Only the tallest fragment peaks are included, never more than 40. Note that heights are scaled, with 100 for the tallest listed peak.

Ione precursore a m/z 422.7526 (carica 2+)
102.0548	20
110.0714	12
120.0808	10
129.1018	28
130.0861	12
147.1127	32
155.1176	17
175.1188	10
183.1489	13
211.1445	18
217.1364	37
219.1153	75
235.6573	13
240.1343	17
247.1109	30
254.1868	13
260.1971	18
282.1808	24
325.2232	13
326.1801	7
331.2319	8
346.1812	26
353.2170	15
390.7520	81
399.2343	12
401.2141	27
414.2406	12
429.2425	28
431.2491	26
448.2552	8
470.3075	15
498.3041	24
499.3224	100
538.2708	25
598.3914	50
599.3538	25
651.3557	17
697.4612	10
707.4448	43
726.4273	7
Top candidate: M(ox)VVPAALK, probability 90%
PTMs: oxidation on M1
Theoretical neutral mass: 843.4888 Da
Precursor error: +2.2 ppm
Intensity explained: 55%
Backbone bonds with an ion: 6 of 7
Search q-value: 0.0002
Precursor neutral mass: 843.491 Da
Fragment matches: 147.1127 y1 | 260.1971 y2 | 331.2319 y3 | 499.3224 y5 | 598.3914 y6 | 697.4612 y7 | 247.1109 b2 | 346.1812 b3 | 129.1018 y1-H2O | 130.0861 y1-NH3 | 282.1808 b3-CH4SO | 219.1153 a2 | 390.7520 parent-CH4SO++ | 414.2406 parent-NH3++ | 240.1343 PAA internal | 353.2170 PAAL internal
Further peaks fit a co-eluting peptide: LREVVETPLLHPER, charge 4, m/z 422.74; its peaks: 175.1188 y1 | 399.2343 b3 | 401.2141 y3 | 498.3041 b4 | 538.2708 y4 | 651.3557 y5

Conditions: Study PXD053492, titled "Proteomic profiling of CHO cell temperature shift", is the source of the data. Derived from Cricetulus griseus. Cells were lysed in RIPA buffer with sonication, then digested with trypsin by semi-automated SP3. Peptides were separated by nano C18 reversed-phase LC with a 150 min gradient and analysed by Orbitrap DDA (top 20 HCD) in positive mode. Experimental condition: strain: CHO-K1 (monoclonal antibody producing); material: cells; medium: SFM-II; treatment: temperature shift to 31 °C. Digestion enzyme: trypsin. Spectra from Orbitrap Eclipse, fragmentation method HCD.